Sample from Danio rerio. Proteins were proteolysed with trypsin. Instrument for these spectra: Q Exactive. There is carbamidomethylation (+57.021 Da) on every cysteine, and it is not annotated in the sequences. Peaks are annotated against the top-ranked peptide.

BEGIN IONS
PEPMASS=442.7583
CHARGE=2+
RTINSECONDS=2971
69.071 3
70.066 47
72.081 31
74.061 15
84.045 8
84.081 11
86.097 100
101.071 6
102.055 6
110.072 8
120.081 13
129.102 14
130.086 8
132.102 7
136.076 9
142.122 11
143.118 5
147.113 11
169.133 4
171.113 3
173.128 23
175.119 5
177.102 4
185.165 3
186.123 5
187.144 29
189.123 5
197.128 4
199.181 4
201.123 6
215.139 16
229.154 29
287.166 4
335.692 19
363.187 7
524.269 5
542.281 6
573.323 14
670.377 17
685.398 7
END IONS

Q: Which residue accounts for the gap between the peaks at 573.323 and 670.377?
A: The separation is 97.054, consistent with proline (P) at residue mass 97.053.

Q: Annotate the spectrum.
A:
- 70.066: imm(P)
- 74.061: imm(T)
- 84.081: imm(K-NH3)
- 86.097: imm(L/I)
- 129.102: y1-H2O
- 130.086: y1-NH3
- 147.113: y1
- 187.144: a2
- 197.128: b2-H2O
- 215.139: b2
- 287.166: y5++
- 335.692: y6++
- 363.187: y3
- 524.269: int. PPITD
- 573.323: y5
- 670.377: y6

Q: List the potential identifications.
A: ITPPITDK
Match probability: 98%

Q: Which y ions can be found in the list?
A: y1, y3, y5 and y6.

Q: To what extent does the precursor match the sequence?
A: theoretical_mz=442.7580; error=+0.6 ppm.